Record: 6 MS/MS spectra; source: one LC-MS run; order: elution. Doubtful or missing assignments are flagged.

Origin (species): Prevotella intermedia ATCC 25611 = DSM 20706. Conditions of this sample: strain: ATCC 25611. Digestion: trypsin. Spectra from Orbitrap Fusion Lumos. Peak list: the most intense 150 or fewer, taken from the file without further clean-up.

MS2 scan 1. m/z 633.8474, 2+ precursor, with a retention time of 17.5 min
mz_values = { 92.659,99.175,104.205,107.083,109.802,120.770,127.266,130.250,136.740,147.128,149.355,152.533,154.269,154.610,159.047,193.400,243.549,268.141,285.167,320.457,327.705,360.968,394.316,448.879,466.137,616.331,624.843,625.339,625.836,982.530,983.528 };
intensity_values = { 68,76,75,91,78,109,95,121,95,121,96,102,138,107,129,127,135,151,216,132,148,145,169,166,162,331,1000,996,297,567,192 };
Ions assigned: 268.14 [b_2-NH3], 285.17 [b_2], 624.84 [p-H2O++], 982.53 [y_8], 983.53 [y_8 isotope]
Ranking:
1) QRPIEENKPR, probability 0.60
Measured neutral mass: 1265.680 Da

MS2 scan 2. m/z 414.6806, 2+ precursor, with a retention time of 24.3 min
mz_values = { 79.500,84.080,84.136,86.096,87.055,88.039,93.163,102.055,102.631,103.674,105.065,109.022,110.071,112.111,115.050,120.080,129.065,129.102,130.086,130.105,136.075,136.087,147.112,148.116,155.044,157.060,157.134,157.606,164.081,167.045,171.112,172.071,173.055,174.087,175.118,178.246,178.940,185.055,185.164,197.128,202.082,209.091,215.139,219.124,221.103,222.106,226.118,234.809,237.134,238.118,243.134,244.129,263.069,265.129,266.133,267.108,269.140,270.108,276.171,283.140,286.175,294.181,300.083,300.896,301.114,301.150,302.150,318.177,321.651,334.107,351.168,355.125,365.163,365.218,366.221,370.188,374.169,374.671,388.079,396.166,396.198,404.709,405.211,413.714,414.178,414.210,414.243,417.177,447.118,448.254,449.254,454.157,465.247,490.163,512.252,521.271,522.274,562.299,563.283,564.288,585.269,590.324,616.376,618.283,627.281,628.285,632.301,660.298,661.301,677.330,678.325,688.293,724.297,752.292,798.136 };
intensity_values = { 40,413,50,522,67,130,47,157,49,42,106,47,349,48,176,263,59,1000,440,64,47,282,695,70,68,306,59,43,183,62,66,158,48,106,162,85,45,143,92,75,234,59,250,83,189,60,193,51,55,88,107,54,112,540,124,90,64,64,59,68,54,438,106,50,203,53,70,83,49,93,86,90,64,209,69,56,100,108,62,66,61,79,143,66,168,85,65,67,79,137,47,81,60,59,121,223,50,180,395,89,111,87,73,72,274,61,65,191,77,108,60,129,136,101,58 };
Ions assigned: 84.08 [immonium K-NH3], 87.06 [immonium N], 88.04 [immonium D], 120.08 [immonium F], 129.10 [y_1-H2O], 130.09 [y_1-NH3], 130.11 [y_1-H2O isotope], 147.11 [y_1], 148.12 [y_1 isotope], 174.09 [a_2], 185.06 [b_2-NH3], 202.08 [b_2], 276.17 [y_2-H2O], 294.18 [y_2], 300.08 [b_3-NH3], 334.11 [int. DM[Oxidation]A], 365.22 [y_3], 366.22 [y_3 isotope], 447.12 [b_4-NH3], 448.25 [y_4-CH4SO], 449.25 [y_4-CH4SO isotope], 512.25 [y_4], 563.28 [y_5-CH4SO], 564.29 [y_5-CH4SO isotope], 627.28 [y_5], 628.29 [y_5 isotope], 677.33 [y_6-CH4SO], 724.30 [y_6-NH3]
Ranking:
1) SNDM[Oxidation]AFK, probability 0.99
Chemical formula: C34H53N9O13S | Explained intensity: 39% | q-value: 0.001 | Measured neutral mass: 827.347 Da | Order taken from the database: S1-N2

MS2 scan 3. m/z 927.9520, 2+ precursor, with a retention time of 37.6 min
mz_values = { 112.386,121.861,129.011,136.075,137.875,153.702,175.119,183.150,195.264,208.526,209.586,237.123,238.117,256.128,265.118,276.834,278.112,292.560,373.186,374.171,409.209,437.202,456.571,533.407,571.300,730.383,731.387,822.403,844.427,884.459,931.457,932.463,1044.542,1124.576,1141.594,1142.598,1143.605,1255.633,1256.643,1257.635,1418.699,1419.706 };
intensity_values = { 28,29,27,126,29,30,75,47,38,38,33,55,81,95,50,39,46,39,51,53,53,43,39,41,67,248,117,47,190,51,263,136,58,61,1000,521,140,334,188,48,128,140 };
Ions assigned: 136.08 [immonium Y], 175.12 [y_1], 237.12 [int. TY-CO], 256.13 [b_3-H2O], 265.12 [int. TY], 278.11 [int. YN], 409.21 [a_4], 437.20 [b_4], 571.30 [y_11++], 730.38 [y_7], 731.39 [y_7 isotope], 844.43 [y_8], 931.46 [y_9], 932.46 [y_9 isotope], 1044.54 [y_10], 1124.58 [y_11-NH3], 1141.59 [y_11], 1142.60 [y_11 isotope], 1143.61 [y_11 2nd isotope], 1255.63 [y_12], 1256.64 [y_12 isotope], 1418.70 [y_13], 1419.71 [y_13 isotope]
Ranking:
1) ATTYYNPISNPSNSIGR, probability 0.50
2) ATTYYNPISNPSNSLGR, probability 0.50
Mass alone cannot separate the I and L versions.
Measured neutral mass: 1853.889 Da

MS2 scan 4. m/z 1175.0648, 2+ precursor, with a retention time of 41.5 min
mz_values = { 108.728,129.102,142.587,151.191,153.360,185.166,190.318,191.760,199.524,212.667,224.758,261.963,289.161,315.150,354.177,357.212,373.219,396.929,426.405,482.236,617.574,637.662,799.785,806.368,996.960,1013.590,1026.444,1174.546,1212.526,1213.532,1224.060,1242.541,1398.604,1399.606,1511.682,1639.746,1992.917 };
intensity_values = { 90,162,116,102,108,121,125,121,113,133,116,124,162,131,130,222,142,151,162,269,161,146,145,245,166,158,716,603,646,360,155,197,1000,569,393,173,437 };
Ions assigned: 289.16 [y_2], 354.18 [int. PAAN], 357.21 [b_3], 482.24 [int. PAANQ], 806.37 [y_7], 996.96 [y_17++], 1026.44 [y_9], 1212.53 [y_10], 1213.53 [y_10 isotope], 1398.60 [y_11], 1399.61 [y_11 isotope], 1511.68 [y_12], 1639.75 [y_13], 1992.92 [y_17]
Ranking:
1) KIDPAANQIWWGYGTETENR, probability 0.90
Chemical formula: C105H153N29O33 | Explained intensity: 61% | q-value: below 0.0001 | Measured neutral mass: 2348.115 Da | Order taken from the database: K1-D3, P4-N7, G12-Y13, G14-E18, N19-R20

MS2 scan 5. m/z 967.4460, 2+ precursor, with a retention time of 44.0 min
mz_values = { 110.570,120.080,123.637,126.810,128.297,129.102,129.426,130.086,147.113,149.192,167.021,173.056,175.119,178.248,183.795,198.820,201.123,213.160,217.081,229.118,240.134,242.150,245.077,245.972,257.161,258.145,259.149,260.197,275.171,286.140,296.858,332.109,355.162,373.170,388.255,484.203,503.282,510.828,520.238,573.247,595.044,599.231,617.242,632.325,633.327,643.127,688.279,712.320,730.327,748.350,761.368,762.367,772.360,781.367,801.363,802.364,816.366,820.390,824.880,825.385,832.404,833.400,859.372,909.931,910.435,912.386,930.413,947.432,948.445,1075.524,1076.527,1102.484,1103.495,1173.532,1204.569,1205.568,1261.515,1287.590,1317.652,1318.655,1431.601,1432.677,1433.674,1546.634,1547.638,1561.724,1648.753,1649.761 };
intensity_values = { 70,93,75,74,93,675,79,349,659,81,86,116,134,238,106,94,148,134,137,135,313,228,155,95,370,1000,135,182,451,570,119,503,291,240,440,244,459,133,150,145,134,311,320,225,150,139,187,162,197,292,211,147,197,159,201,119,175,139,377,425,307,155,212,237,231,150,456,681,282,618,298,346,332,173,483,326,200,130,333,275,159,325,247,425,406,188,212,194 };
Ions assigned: 129.10 [y_1-H2O], 130.09 [y_1-NH3], 147.11 [y_1], 173.06 [b_2], 201.12 [int. LS], 217.08 [int. SE], 229.12 [int. DL], 242.15 [int. LQ], 245.08 [int. ED], 257.16 [y_2-H2O], 258.15 [a_3], 259.15 [a_3 isotope], 275.17 [y_2], 286.14 [b_3], 332.11 [int. SED], 355.16 [b_4-H2O], 373.17 [b_4], 388.26 [y_3], 484.20 [b_5-H2O], 503.28 [y_4], 599.23 [b_6-H2O], 617.24 [b_6], 632.33 [y_5], 633.33 [y_5 isotope], 712.32 [b_7-H2O], 730.33 [b_7], 761.37 [y_6], 762.37 [y_6 isotope], 772.36 [y_13-H2O++], 781.37 [y_13++], 816.37 [y_14-NH3++], 824.88 [y_14++], 825.39 [y_14++ isotope], 832.40 [y_7], 833.40 [y_7 isotope], 859.37 [b_8], 909.93 [y_16++], 910.44 [y_16++ isotope], 930.41 [y_8-NH3], 947.43 [y_8], 1075.52 [y_9], 1076.53 [y_9 isotope], 1102.48 [b_10], 1103.50 [b_10 isotope], 1173.53 [b_11], 1204.57 [y_10], 1205.57 [y_10 isotope], 1317.65 [y_11], 1318.66 [y_11 isotope], 1431.60 [b_13], 1432.68 [y_12], 1433.67 [y_12 isotope], 1546.63 [b_14], 1547.64 [b_14 isotope], 1561.72 [y_13], 1648.75 [y_14], 1649.76 [y_14 isotope]
Ranking:
1) DGLSEDLEKDAEEDLQK, probability 0.99
Chemical formula: C79H128N20O36 | Explained intensity: 80% | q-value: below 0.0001 | From protein: Ribosome-recycling factor (frr, A0A0H5B560) | Species: Prevotella intermedia | Measured neutral mass: 1932.877 Da | Order taken from the database: none

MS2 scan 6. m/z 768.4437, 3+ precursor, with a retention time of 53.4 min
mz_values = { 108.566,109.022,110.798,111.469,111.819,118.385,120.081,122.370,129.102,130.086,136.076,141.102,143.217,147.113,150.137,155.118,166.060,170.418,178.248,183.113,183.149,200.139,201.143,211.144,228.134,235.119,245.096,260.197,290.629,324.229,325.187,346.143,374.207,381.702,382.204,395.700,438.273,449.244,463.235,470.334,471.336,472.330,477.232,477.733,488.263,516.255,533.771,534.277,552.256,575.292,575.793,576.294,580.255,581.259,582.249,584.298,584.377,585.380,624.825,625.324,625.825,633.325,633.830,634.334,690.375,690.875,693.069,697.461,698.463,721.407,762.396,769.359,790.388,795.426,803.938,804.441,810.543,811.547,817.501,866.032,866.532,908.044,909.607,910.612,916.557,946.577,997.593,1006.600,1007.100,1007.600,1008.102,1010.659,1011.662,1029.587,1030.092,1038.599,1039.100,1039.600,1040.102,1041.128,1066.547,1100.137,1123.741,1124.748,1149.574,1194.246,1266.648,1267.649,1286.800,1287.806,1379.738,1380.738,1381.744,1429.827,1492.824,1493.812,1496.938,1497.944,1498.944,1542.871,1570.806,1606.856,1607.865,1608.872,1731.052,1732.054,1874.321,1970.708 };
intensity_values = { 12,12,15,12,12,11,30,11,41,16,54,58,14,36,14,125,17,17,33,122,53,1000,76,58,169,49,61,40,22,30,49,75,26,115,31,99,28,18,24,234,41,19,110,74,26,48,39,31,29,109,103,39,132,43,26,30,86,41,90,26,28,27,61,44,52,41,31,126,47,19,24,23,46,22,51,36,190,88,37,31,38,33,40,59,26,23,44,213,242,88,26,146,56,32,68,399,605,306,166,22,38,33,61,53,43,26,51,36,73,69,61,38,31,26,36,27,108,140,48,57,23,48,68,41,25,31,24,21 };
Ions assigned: 129.10 [y_1-H2O], 130.09 [y_1-NH3], 136.08 [immonium Y], 147.11 [y_1], 183.15 [int. IP-CO], 200.14 [a_2], 201.14 [a_2 isotope], 211.14 [int. IP], 228.13 [b_2], 235.12 [int. PH], 245.10 [int. PM[Oxidation]], 260.20 [y_2], 324.23 [int. PLI], 325.19 [b_3], 346.14 [int. PM[Oxidation]T], 374.21 [int. PIY], 438.27 [int. ILNP], 470.33 [y_4], 471.34 [y_4 isotope], 580.26 [int. PM[Oxidation]TPH], 581.26 [int. PM[Oxidation]TPH isotope], 584.38 [y_5], 585.38 [y_5 isotope], 697.46 [y_6], 698.46 [y_6 isotope], 721.41 [int. PHPIYL], 795.43 [b_14-NH3++], 803.94 [b_14++], 804.44 [b_14++ isotope], 810.54 [y_7], 811.55 [y_7 isotope], 817.50 [y_14++], 866.03 [y_15++], 866.53 [y_15++ isotope], 908.04 [y_16-NH3++], 909.61 [y_8], 916.56 [y_16++], 1006.60 [y_18-CH4SO++], 1007.10 [y_18-CH4SO++ isotope], 1007.60 [y_18-CH4SO++ 2nd isotope], 1008.10 [y_18-CH4SO++ 3rd isotope], 1010.66 [y_9], 1011.66 [y_9 isotope], 1029.59 [y_18-H2O++], 1030.09 [y_18-NH3++], 1038.60 [y_18++], 1039.10 [y_18++ isotope], 1039.60 [y_18++ 2nd isotope], 1040.10 [y_18++ 3rd isotope], 1123.74 [y_10], 1124.75 [y_10 isotope], 1286.80 [y_11], 1287.81 [y_11 isotope], 1496.94 [y_13], 1497.94 [y_13 isotope], 1498.94 [y_13 2nd isotope], 1542.87 [b_14-CH4SO], 1606.86 [b_14], 1607.87 [b_14 isotope], 1608.87 [b_14 2nd isotope], 1731.05 [y_15], 1732.05 [y_15 isotope]
Ranking:
1) NIPM[Oxidation]TPHPIYLTVILNPLIK, probability 0.99
Chemical formula: C109H179N25O27S | Explained intensity: 71% | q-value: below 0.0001 | Measured neutral mass: 2302.309 Da | Order taken from the database: N1-I2, P8-I9, P17-L18